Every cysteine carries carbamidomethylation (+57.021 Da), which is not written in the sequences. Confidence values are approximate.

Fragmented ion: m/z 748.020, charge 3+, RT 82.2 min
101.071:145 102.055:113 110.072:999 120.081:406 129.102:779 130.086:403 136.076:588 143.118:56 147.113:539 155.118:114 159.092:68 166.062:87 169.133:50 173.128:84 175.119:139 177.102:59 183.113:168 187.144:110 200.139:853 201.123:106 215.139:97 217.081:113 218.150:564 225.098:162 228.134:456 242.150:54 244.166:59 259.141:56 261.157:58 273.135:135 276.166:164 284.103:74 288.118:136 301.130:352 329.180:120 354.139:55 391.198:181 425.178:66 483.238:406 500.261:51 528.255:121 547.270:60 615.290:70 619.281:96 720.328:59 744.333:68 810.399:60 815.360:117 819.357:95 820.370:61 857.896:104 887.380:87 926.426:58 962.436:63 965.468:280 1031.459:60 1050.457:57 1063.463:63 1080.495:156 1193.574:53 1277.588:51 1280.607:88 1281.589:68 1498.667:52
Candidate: NLYHSEAFSIN[Deamidated]FRDAEEAK
Certainty: 0.99
Could also be: none in contention
Modified residues: deamidation on N11 | Matched intensity: 80% | Backbone bonds with an ion: 13 of 18 | Protein's organism: Bos taurus | Order not shown by the fragments: N1-L2, F12-D14, A15-E17
Fragment ions:
102.055: immonium E
110.072: immonium H
120.081: immonium F
129.102: y(1)-H2O
130.086: y(1)-NH3
136.076: immonium Y
147.113: y(1)
200.139: a(2)
201.123: y(2)-NH3
217.081: internal SE
218.150: y(2)
225.098: internal HS
228.134: b(2)
273.135: internal YH-CO
288.118: internal SEA
301.130: internal YH
329.180: y(3)-H2O
354.139: internal HSE
391.198: b(3)
425.178: internal HSEA
483.238: y(8)^2
500.261: a(4)
528.255: b(4)
547.270: y(5)
615.290: b(5)
744.333: b(6)
815.360: b(7)
857.896: y(15)^2
926.426: y(16)^2
962.436: b(8)
965.468: y(8)
1031.459: b(9)-H2O
1063.463: y(9)-NH3
1080.495: y(9)
1193.574: y(10)
1277.588: b(11)
1280.607: y(11)

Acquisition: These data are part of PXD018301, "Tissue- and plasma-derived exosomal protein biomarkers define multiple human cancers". Species in the dataset: Homo sapiens and Mus musculus. Sample details: strain: Pan02 (pancreatic cancer cell line); material: exosomes from cell culture supernatant; extract: sequential ultracentrifugation, tryptic digest. The digesting enzyme was trypsin. Fragmentation | HCD.